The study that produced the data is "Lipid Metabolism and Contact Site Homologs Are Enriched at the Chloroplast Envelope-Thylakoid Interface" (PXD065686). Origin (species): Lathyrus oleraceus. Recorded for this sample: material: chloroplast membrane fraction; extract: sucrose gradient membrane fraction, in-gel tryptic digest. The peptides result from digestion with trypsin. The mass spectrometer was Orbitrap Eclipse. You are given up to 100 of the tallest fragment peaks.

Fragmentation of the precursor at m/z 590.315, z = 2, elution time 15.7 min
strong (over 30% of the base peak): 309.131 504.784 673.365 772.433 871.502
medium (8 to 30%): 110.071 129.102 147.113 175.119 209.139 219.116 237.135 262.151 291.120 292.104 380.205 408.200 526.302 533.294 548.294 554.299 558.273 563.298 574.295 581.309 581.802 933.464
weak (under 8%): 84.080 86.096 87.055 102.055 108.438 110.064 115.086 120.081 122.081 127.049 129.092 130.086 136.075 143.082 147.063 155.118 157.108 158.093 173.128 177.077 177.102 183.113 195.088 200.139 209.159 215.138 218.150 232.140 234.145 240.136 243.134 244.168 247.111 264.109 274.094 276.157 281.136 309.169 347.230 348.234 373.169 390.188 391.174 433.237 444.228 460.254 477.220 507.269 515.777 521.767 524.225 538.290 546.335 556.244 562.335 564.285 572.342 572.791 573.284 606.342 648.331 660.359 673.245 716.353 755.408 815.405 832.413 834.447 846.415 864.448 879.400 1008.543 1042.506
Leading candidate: NGHVVVNGVER (firm)
Mods: none
Elemental formula: C49H82N18O16
Share of listed intensity explained: 56%
Precursor neutral mass: 1178.615 Da
Identified fragments: 175.119: y(1), 460.254: y(4), 574.295: y(5), 673.365: y(6), 772.433: y(7), 871.502: y(8), 504.784: y(9)²⁺, 533.294: y(10)²⁺, 309.131: b(3), 408.200: b(4), 507.269: b(5), 606.342: b(6), 157.108: y(1)-H2O, 158.093: y(1)-NH3, 755.408: y(7)-NH3, 291.120: b(3)-H2O, 292.104: b(3)-NH3, 390.188: b(4)-H2O, 391.174: b(4)-NH3, 87.055: a(1), 281.136: a(3), 380.205: a(4), 581.309: precursor-H2O²⁺, 581.802: precursor-NH3²⁺, 195.088: internal GH, 209.139: internal HV-CO, 237.135: internal HV, 102.055: Imm-E, 110.071: Imm-H